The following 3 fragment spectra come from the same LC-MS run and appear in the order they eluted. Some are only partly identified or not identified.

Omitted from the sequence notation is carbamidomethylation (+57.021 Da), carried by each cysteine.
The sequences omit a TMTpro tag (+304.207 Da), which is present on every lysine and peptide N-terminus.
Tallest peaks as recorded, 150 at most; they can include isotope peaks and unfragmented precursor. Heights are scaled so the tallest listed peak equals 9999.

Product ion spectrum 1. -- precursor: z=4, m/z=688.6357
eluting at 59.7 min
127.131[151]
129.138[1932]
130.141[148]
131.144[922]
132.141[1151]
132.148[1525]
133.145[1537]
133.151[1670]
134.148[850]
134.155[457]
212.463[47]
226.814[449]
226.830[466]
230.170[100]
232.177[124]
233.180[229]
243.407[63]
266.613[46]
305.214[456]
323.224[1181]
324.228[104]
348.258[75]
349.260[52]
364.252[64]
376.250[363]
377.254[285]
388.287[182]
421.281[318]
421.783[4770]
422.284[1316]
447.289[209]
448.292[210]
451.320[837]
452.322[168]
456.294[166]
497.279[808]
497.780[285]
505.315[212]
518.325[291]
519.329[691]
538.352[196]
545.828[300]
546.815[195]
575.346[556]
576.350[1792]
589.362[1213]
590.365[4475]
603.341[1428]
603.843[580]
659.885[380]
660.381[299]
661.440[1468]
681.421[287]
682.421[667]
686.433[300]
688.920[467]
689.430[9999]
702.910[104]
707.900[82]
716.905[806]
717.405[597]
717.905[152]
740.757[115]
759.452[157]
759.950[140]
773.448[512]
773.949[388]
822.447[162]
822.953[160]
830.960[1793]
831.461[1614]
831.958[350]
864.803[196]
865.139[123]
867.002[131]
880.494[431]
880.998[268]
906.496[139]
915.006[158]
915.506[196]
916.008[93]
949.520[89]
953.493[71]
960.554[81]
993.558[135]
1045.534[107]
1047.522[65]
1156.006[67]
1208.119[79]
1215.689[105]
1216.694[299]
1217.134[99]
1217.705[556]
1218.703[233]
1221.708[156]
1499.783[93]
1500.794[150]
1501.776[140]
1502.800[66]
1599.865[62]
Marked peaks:
  376.25 b1
  603.34 b8^2
  659.89 b9^2
  716.91 b10^2
  773.45 b11^2
  830.96 b12^2
  707.90 b10-H2O^2
  822.45 b12-NH3^2
  127.13 reporter ion
  129.14 reporter ion
  130.14 reporter ion
  131.14 reporter ion
  132.14 reporter ion
  132.15 reporter ion
  133.15 reporter ion
  133.15 reporter ion
  134.15 reporter ion
  134.16 reporter ion
  603.84 b8^2 M+1
  660.38 b9^2 M+1
  717.41 b10^2 M+1
  717.91 b10^2 M+2
  773.95 b11^2 M+1
  822.95 b12-NH3^2 M+1
  831.46 b12^2 M+1
  831.96 b12^2 M+2
Assignment: AREAFQVVLNLDPDN[Deamidated]ELAK (prob. 0.35) / AREAFQVVLNLDPDNELAK with an M+1 precursor (prob. 0.15)
Either deamidation, or the instrument picked a heavier isotope.

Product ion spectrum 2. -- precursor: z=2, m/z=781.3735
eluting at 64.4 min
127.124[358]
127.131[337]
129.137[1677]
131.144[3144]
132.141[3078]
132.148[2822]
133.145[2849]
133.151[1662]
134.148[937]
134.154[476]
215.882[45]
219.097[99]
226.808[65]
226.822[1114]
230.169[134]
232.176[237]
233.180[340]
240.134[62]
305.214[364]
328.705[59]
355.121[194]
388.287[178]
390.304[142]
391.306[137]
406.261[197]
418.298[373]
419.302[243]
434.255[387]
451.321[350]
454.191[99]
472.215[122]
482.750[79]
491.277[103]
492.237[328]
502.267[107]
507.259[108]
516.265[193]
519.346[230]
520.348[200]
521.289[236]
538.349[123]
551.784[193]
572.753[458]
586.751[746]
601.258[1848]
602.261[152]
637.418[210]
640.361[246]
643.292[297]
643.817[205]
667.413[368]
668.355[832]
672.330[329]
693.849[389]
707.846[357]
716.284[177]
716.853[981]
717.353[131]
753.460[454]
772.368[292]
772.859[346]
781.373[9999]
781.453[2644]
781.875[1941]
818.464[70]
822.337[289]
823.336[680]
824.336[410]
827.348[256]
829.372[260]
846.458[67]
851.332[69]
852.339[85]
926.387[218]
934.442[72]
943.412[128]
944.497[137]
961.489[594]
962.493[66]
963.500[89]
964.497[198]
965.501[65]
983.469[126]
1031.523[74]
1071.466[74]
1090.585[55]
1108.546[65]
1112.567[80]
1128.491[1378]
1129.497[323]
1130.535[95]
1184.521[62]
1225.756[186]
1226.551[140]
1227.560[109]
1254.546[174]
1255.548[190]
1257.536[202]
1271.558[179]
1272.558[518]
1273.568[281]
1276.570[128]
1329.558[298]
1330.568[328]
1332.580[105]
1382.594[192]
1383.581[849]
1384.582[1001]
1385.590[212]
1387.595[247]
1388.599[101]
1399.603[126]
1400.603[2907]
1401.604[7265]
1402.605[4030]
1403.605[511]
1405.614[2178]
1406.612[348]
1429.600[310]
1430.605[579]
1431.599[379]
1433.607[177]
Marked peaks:
  355.12 y4
  454.19 y5
  601.26 y6
  716.28 y7
  829.37 y8
  943.41 y9
  1071.47 y10
  1128.49 y11
  434.26 b1
  491.28 b2
  846.46 b5
  961.49 b6
  926.39 y9-NH3
  406.26 a1
  818.46 a5
  772.37 precursor-H2O^2
  772.86 precursor-NH3^2
  781.37 precursor^2
  305.21 whole tag
  127.12 reporter ion
  127.13 reporter ion
  129.14 reporter ion
  131.14 reporter ion
  132.14 reporter ion
  132.15 reporter ion
  133.15 reporter ion
  133.15 reporter ion
  134.15 reporter ion
  134.15 reporter ion
  602.26 y6 M+1
  781.88 precursor^2 M+1
  962.49 b6 M+1
  1129.50 y11 M+1
Assignment: EGQNLDFVGGAE + a sodium ion in place of a proton (+21.982 Da) (site open) (prob. 0.90)

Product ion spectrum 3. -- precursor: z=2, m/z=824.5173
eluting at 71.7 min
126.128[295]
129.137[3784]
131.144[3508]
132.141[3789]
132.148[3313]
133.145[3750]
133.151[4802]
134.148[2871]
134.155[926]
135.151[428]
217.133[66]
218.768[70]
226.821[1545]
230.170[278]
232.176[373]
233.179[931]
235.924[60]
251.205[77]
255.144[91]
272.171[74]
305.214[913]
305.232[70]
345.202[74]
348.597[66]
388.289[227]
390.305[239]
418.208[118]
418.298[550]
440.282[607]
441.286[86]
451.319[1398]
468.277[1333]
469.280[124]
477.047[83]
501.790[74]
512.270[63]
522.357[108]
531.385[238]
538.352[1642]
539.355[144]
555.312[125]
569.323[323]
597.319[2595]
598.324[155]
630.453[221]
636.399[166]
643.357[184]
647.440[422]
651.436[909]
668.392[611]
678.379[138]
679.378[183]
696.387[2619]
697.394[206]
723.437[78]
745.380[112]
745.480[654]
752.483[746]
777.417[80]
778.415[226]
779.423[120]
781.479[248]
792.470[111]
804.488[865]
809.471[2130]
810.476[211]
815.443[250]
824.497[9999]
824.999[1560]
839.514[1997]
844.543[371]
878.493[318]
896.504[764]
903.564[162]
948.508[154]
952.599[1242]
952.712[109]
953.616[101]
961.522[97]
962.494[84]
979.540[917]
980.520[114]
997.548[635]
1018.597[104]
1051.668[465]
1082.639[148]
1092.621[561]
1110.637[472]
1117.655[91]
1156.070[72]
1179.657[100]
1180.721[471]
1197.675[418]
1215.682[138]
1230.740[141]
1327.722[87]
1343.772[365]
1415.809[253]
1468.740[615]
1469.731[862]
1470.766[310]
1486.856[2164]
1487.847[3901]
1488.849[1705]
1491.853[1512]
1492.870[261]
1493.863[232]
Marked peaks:
  451.32 y1
  522.36 y2
  636.40 y3
  804.49 y5
  903.56 y6
  1018.60 y7
  1117.66 y8
  1230.74 y9
  418.30 b1
  531.39 b2
  630.45 b3
  745.48 b4
  844.54 b5
  390.31 a1
  305.21 whole tag
  126.13 reporter ion
  129.14 reporter ion
  131.14 reporter ion
  132.14 reporter ion
  132.15 reporter ion
  133.15 reporter ion
  133.15 reporter ion
  134.15 reporter ion
  134.16 reporter ion
  135.15 reporter ion
Assignment: ILVDVPANAK (prob. 0.90)
Precursor error: -1.0 ppm

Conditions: Cleavage enzyme: trypsin. Instrument = Orbitrap Fusion Lumos.